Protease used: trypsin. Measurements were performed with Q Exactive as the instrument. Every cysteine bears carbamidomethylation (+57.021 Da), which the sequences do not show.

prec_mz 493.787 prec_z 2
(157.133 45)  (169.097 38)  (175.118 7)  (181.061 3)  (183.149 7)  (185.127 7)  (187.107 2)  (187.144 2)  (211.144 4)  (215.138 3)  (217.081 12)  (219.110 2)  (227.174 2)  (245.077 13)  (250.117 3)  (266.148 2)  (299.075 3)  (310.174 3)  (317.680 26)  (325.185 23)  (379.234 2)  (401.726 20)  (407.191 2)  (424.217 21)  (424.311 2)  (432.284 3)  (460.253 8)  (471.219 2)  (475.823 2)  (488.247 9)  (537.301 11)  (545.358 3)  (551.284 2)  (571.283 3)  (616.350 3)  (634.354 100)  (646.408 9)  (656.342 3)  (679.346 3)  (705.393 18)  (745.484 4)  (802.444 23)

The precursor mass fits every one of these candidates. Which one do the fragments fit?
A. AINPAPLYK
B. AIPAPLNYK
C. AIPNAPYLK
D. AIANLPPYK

B; AIPAPLNYK. For the b and y ions, the match counts are 4 for A, 9 for B, 4 for C and 4 for D.

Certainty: 99%
Assigned peaks: 634.354 y5, 157.133 a2, 169.097 int. PA, 317.680 y5 2+, 325.185 int. PLN, 802.444 y7, 424.217 y3, 401.726 y7 2+, 705.393 y6, 537.301 y4, 488.247 int. PLNY, 183.149 int. IP-CO, 185.127 b2, 211.144 int. IP, 310.174 y2, 656.342 int. PAPLNY, 266.148 int. PAP, 407.191 y3-NH3, 379.234 int. IPAP